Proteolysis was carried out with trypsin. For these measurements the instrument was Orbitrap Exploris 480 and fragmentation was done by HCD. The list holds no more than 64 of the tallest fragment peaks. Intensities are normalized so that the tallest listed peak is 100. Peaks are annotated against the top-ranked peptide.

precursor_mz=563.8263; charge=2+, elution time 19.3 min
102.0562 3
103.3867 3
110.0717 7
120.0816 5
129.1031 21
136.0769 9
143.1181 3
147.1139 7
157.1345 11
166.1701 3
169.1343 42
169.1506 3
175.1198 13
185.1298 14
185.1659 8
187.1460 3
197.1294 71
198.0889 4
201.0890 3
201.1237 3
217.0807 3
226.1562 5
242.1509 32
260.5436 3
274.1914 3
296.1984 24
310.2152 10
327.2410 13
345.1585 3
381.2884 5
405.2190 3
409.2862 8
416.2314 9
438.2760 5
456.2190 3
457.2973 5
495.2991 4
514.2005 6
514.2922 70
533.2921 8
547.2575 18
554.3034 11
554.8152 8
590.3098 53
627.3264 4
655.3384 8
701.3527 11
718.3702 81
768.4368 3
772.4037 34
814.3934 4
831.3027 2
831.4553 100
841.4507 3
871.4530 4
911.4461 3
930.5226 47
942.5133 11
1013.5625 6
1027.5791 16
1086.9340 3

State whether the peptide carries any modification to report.
No, none to report.

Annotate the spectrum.
- y1 +R, 175.12
- y2 +V, 274.19
- y5 +GMA, 533.29
- y6 +G, 590.31
- y7 +Q, 718.37
- y8 +I, 831.46
- y8^2, 416.23
- y9 +V, 930.52
- y10 +P, 1027.58
- y10^2, 514.29
- b2 +VP, 197.13
- b3 +V, 296.20
- b4 +I, 409.29
- a2, 169.13
- a4, 381.29
- internal IQ, 242.15
- internal PVI, 310.22
- internal PVIQ, 438.28
- internal PVIQG, 495.30

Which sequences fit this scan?
VPVIQGGMAVR
ID confidence: 99%

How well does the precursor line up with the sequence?
We calculate m/z 563.8237, so the error is +4.6 ppm.

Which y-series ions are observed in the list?
y1, y2, y5, y6, y7, y8, y9 and y10.